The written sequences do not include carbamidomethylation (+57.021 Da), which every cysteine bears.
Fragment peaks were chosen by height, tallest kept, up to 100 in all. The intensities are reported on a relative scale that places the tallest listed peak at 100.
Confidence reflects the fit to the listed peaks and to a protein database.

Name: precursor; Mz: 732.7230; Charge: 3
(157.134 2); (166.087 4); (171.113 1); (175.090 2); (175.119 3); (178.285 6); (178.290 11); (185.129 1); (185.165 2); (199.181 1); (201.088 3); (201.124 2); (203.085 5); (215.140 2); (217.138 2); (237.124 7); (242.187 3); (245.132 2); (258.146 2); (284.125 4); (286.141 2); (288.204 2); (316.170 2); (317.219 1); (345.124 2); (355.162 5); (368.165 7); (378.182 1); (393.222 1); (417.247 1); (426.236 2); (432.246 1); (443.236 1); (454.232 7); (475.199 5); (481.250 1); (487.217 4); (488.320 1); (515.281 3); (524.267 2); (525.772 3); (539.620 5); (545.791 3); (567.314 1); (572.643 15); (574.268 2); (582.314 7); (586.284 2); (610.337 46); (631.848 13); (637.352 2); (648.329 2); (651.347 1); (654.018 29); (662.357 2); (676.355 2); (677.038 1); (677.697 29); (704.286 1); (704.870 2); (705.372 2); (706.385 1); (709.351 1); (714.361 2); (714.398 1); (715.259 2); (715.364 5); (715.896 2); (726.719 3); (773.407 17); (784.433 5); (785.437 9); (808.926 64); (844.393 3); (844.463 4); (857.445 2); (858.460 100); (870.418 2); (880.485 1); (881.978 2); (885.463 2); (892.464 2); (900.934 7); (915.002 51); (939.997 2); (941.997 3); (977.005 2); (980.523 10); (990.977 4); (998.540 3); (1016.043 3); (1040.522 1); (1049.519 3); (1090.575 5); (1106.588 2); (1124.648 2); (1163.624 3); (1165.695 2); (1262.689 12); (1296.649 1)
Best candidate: RAEIVAGSEHIVPADAVIMAF (high)
Modifications: none
Elemental formula: C98H158N26O29S
Matched intensity: 55%
Backbone bonds with an ion: 11 of 20
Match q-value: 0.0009
Neutral mass: 2195.147 Da
Termini: one end was not made by the enzyme
Explained peaks:
166.087 → y1
171.113 → VA internal
175.090 → MA-CO internal
201.088 → AE internal
203.085 → MA internal
217.138 → IM-CO internal
237.124 → y2
245.132 → IM internal
284.125 → PAD internal
286.141 → DAV internal
316.170 → IMA internal
355.162 → PADA internal
368.165 → y3
454.232 → PADAV internal
481.250 → y4
525.772 → b10 2+
567.314 → PADAVI internal
582.314 → b11 2+
631.848 → b12 2+
715.896 → b14 2+
726.719 → precursor-H2O 3+
773.407 → b15 2+
784.433 → b8
808.926 → b16 2+
858.460 → b17 2+
915.002 → b18 2+
980.523 → b19 2+
1016.043 → b20 2+
1163.624 → b11
1262.689 → b12

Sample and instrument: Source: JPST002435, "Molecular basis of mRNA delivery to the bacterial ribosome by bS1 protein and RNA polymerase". Taxon: Escherichia coli. Experimental condition: fraction: peptide SEC fraction 8. The proteins had been digested by trypsin. Spectra from Orbitrap Fusion Lumos, fragmentation method HCD.